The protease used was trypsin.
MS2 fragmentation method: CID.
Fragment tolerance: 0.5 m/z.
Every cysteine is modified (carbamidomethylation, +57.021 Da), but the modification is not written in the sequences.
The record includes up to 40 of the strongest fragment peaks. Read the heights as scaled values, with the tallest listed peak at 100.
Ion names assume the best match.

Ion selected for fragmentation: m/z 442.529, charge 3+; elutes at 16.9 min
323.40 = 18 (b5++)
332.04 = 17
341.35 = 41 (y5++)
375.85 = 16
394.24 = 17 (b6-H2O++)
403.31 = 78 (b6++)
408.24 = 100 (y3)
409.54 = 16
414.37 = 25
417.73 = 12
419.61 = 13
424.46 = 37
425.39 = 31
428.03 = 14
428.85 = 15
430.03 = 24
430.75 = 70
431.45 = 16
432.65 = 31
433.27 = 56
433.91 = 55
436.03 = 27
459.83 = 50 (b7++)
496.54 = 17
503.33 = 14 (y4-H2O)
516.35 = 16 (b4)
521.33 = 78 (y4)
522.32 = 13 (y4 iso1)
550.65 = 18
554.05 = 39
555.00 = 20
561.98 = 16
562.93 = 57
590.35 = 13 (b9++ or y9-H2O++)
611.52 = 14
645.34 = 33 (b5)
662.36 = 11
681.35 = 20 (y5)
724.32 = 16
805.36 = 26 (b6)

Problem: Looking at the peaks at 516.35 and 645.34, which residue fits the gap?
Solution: Spacing 128.99 -> glutamate (E), residue mass 129.04.

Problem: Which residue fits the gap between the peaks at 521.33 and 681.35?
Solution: Delta = 160.02; match: cysteine (C) with carbamidomethylation (residue mass 160.03).

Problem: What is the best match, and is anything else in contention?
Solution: KEEEECLTCK
Confidence: near certain, 99%
Next best: none in contention

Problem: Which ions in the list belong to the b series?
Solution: b4, b5, b6 and b7.